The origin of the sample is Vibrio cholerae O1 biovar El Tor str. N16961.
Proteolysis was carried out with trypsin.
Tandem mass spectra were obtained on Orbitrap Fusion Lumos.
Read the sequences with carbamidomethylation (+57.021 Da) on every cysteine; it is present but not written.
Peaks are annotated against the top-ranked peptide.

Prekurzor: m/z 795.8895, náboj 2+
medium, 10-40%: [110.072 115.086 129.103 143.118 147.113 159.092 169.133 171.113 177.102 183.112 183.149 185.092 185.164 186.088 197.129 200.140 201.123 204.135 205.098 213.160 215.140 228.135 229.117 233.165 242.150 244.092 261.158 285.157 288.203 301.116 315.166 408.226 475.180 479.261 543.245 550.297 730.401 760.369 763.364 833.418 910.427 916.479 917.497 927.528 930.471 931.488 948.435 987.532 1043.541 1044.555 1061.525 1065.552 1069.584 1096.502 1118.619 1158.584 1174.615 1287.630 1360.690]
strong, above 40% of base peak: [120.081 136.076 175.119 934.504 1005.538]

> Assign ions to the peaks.
* 175.12 = y1
* 288.20 = y2
* 730.40 = y6
* 916.48 = y7
* 1158.58 = y10
* 1287.63 = y11
* 205.10 = b2
* 177.10 = a2
* 301.12 = EGN internal
* 120.08 = immonium F
* 159.09 = immonium W

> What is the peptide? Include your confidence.
FGVEGNAWGWAQLR (highly likely, 90%)

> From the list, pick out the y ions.
y1, y2, y6, y7, y10 and y11.